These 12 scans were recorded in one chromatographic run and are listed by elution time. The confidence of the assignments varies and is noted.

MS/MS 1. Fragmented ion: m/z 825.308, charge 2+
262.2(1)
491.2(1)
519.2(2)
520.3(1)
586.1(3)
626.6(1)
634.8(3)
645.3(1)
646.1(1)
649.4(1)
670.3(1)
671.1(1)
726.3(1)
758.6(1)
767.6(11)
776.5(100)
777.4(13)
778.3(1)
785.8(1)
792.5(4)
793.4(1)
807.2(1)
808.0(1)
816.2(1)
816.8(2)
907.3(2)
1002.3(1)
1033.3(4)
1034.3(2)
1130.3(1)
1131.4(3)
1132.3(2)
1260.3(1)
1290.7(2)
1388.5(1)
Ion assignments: y7 907.3, y9 1131.4, y10^2 634.8, b5 519.2, b12 1388.5, y9-98 1033.3, y10-98^2 586.1, b7-98 645.3, b12-98 1290.7, precursor-98^2 776.5, y9-98+i 1034.3, y9+i 1132.3
Candidate: [-17.0265]-QAQAHGS[+79.9663]EEEEESR
Confidence in the match: 0.99
Precursor neutral mass: 1648.601 Da

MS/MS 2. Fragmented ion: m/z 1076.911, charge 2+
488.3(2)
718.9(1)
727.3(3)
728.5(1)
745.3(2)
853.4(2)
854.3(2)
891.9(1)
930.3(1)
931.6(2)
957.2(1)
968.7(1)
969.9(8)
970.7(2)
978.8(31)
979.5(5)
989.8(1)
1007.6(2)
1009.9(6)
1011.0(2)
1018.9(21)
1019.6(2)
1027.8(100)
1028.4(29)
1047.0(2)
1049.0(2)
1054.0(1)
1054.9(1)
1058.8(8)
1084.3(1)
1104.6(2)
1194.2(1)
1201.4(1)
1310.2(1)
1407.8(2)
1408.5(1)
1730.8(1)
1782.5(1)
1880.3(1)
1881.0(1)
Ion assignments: y6 745.3, y9 1104.6, y6-18 727.3, precursor-98^2 1027.8
Candidate: AS[+79.9663]VRGSS[+79.9663]EDDEDTRTPDR
Confidence in the match: 0.30
Alternative assignments: AS[+79.9663]VRGS[+79.9663]SEDDEDTRTPDR - 0.30; ASVRGS[+79.9663]S[+79.9663]EDDEDTRTPDR - 0.20
The fragments leave the site open.
Precursor neutral mass: 2151.807 Da

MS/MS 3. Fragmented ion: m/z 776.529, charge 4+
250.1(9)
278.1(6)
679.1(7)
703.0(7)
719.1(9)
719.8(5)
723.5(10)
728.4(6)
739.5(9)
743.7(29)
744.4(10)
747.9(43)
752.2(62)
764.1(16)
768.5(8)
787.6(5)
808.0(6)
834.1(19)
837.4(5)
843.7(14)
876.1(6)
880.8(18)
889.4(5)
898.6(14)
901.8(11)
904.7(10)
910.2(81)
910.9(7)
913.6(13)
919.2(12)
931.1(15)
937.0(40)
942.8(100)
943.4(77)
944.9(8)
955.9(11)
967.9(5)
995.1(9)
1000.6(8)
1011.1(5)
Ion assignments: y16^2 898.6, y17^2 955.9, y22^3 876.1, y23^3 919.2, y24^3 942.8, b2 278.1, y16-18^2 889.4, y24-98^3 910.2, a2 250.1, b11^2 or y13^2 719.1, y15^2 or b13^2 834.1, precursor-98^4 752.2
Candidate: NYAES[+79.9663]DHS[+79.9663]EDEDNDNNSATTEESNKK
Confidence in the match: 0.40
Alternative assignments: NY[+79.9663]AES[+79.9663]DHSEDEDNDNNSATTEESNKK - 0.05; NYAES[+79.9663]DHSEDEDNDNNSATTEES[+79.9663]NKK - 0.05; NY[+79.9663]AESDHS[+79.9663]EDEDNDNNSATTEESNKK - 0.05
The fragments leave the site open.
Precursor neutral mass: 3102.087 Da

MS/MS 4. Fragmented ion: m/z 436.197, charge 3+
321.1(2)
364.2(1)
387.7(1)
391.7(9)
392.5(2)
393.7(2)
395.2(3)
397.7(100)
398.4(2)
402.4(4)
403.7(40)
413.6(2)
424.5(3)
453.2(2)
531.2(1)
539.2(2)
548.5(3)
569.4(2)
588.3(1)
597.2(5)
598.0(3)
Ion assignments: y3 402.4, y10^2 597.2, precursor-98^3 403.7
Candidate: IPHSS[+79.9663]SSENIR
Confidence in the match: 0.35
Alternative assignments: IPHSSS[+79.9663]SENIR - 0.30; IPHSSSS[+79.9663]ENIR - 0.20; IPHS[+79.9663]SSSENIR - 0.15
The fragments leave the site open.
Precursor neutral mass: 1305.569 Da

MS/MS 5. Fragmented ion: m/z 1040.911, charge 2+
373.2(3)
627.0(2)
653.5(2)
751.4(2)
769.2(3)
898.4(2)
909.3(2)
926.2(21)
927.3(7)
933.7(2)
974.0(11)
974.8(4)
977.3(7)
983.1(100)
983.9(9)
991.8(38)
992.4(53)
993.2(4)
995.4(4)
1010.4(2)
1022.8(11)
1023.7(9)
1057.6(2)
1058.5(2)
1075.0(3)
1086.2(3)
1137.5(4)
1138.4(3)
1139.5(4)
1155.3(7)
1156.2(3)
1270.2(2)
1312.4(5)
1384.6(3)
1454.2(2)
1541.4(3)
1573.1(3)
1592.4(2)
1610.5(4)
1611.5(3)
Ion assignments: y3 373.2, y5 627.0, y7 769.2, y9 995.4, b8 926.2, b9 1086.2, b11 1312.4, b14 1541.4, y9-18 977.3, y10-98 1057.6, y10-18 1137.5, b8-17 909.3, b15-98 1610.5, precursor-98^2 992.4, b8+i 927.3, y10-98+i 1058.5, b15-98+i 1611.5
Candidate: KSYESSEDC[+57.0215]PEAASS[+79.9663]PTR
Confidence in the match: 0.90
Alternative assignments: KSYESSEDC[+57.0215]PEAAS[+79.9663]SPTR - 0.05
The fragments leave the site open.
Precursor neutral mass: 2079.807 Da

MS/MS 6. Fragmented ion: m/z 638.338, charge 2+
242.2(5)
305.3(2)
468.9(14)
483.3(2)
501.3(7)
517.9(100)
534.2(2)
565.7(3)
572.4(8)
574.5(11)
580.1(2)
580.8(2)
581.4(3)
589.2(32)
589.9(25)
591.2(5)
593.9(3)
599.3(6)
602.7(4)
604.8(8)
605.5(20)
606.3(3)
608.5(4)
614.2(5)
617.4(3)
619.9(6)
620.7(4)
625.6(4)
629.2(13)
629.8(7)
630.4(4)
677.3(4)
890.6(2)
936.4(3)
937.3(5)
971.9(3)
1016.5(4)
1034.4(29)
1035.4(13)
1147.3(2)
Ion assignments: y5 501.3, y9 937.3, y10 1034.4, y10^2 517.9, y11^2 574.5, b2 242.2, b6 608.5, y5-18 483.3, y10-98 936.4, y10-18 1016.5, y10-98^2 468.9, b6-17 591.2, b7-98 677.3, precursor-98^2 589.2, precursor-18^2 629.2, y10+i 1035.4
Candidate: KLPPTAS[+79.9663]PVSAK
Confidence in the match: 0.95
Precursor neutral mass: 1274.661 Da

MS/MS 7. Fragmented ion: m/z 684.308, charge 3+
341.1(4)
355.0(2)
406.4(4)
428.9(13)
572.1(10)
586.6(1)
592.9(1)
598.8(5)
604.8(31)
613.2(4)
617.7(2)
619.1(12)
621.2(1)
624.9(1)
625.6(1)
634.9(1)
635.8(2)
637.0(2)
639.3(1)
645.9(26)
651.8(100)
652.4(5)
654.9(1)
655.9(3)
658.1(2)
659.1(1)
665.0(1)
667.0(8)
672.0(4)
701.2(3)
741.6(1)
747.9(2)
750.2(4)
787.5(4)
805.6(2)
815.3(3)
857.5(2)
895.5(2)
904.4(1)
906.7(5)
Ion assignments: y11^2 667.0, y12^2 750.2, y15^2 906.7, y15^3 604.8, y15-98^2 857.5, b15-18^2 895.5, precursor-98^3 651.8
Candidate: [-17.0265]-QQPSQS[+79.9663]PRTSPNRLS[+79.9663]PK
Confidence in the match: 0.40
Alternative assignments: [-17.0265]-QQPSQS[+79.9663]PRTS[+79.9663]PNRLSPK - 0.35; [-17.0265]-QQPSQSPRTS[+79.9663]PNRLS[+79.9663]PK - 0.05
The fragments leave the site open.
Precursor neutral mass: 2049.902 Da

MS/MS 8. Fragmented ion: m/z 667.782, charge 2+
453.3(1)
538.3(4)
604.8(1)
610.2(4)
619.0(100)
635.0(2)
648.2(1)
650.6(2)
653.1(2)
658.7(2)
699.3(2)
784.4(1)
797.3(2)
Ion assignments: y4 538.3, b7 797.3, b5-98 453.3, b7-98 699.3, precursor-98^2 619.0, precursor-18^2 658.7
Candidate: GRLGS[+79.9663]MDSFER
Confidence in the match: 0.90
Precursor neutral mass: 1333.549 Da

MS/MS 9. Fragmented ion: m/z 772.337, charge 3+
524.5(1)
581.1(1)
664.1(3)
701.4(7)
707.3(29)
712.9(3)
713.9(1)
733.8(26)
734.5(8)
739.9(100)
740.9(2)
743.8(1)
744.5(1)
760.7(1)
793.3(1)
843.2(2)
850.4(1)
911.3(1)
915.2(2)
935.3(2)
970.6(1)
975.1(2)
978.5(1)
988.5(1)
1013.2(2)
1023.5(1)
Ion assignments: y12^2 712.9, y12-98^2 664.1, precursor-98^3 739.9
Candidate: HLEDAGST[+79.9663]PS[+79.9663]IGENDLKFPK
Confidence in the match: 0.40
Alternative assignments: HLEDAGS[+79.9663]TPS[+79.9663]IGENDLKFPK - 0.35; HLEDAGS[+79.9663]T[+79.9663]PSIGENDLKFPK - 0.15
The fragments leave the site open.
Precursor neutral mass: 2313.989 Da

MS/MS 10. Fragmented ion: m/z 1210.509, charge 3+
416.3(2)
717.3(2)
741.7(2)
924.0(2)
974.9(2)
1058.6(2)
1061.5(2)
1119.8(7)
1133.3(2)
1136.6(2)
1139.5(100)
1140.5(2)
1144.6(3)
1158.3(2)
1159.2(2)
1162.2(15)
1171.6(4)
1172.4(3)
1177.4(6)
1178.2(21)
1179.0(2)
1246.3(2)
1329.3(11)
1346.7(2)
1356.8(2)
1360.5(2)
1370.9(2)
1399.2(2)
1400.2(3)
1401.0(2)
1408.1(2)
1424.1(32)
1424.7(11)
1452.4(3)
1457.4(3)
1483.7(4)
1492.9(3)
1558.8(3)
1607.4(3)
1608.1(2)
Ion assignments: y4 416.3, y7 717.3, y27^2 1492.9, b26^2 1457.4, y11-18 1139.5, y26-18^2 1400.2, y27-18^2 1483.7, b21-18^2 1171.6, b29-98^2 1558.8, b30-98^2 1607.4, precursor-98^3 1178.2, y11-18+i 1140.5
Candidate: GKDETDS[+79.9663]PTVHLGLDSDSES[+79.9663]ELVIDLGEDPSGR
Confidence in the match: 0.20
Alternative assignments: GKDETDS[+79.9663]PTVHLGLDSDS[+79.9663]ESELVIDLGEDPSGR - 0.20; GKDETDS[+79.9663]PTVHLGLDS[+79.9663]DSESELVIDLGEDPSGR - 0.15; GKDETDS[+79.9663]PT[+79.9663]VHLGLDSDSESELVIDLGEDPSGR - 0.10
The fragments leave the site open.
Precursor neutral mass: 3628.505 Da

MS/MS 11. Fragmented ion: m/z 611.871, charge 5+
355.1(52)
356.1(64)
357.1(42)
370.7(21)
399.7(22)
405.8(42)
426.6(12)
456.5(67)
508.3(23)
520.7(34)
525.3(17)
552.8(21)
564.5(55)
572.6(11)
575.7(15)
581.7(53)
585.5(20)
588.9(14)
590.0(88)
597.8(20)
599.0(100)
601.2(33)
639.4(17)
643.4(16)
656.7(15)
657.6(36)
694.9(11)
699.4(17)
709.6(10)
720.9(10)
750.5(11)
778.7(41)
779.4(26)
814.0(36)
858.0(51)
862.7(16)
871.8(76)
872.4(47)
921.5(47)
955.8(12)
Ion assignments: y4 525.3, y6 709.6, y8^2 456.5, y12^2 657.6, y13^2 750.5, y17^3 643.4, b11^2 656.7, b13^2 778.7, b14^2 871.8, b15^2 921.5, y4-17 508.3, y10^2 or b9^2 564.5
Candidate: DQDSS[+79.9663]DDERALEDWVSSETTALPRPR
Confidence in the match: 0.50
Alternative assignments: DQDS[+79.9663]SDDERALEDWVSSETTALPRPR - 0.35
The fragments leave the site open.
Precursor neutral mass: 3054.319 Da

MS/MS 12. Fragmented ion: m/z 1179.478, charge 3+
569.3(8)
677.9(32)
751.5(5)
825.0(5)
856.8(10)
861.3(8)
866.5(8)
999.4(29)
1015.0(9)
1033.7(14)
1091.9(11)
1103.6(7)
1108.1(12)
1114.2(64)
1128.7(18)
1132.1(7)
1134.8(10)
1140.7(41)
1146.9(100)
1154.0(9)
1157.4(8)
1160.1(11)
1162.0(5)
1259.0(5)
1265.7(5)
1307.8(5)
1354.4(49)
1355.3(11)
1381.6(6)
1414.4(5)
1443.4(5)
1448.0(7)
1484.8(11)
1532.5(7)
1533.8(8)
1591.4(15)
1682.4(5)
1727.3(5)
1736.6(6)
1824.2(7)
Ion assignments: y4 569.3, y8 999.4, y11 1354.4, y11^2 677.9, y12^2 751.5, y17^2 1015.0, y21^2 1259.0, b15 1736.6, b19^2 1091.9, b20^2 1140.7, b26^2 1484.8, y9 or y19-17^2 1128.7, precursor-98^3 1146.9, y11+i 1355.3
Candidate: GKGNVETS[+79.9663]S[+79.9663]EDEDDLADLFPEEPGFEHAWR
Confidence in the match: 0.45
Alternative assignments: GKGNVET[+79.9663]SS[+79.9663]EDEDDLADLFPEEPGFEHAWR - 0.25; GKGNVET[+79.9663]S[+79.9663]SEDEDDLADLFPEEPGFEHAWR - 0.20
The fragments leave the site open.
Precursor neutral mass: 3535.412 Da

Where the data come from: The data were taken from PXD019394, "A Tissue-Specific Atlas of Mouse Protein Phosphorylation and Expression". Source species: Mus musculus. Proteins were proteolysed with trypsin. Note that the data were acquired on LTQ Orbitrap with CID fragmentation. The fragment scans are low resolution (about ±0.5 m/z).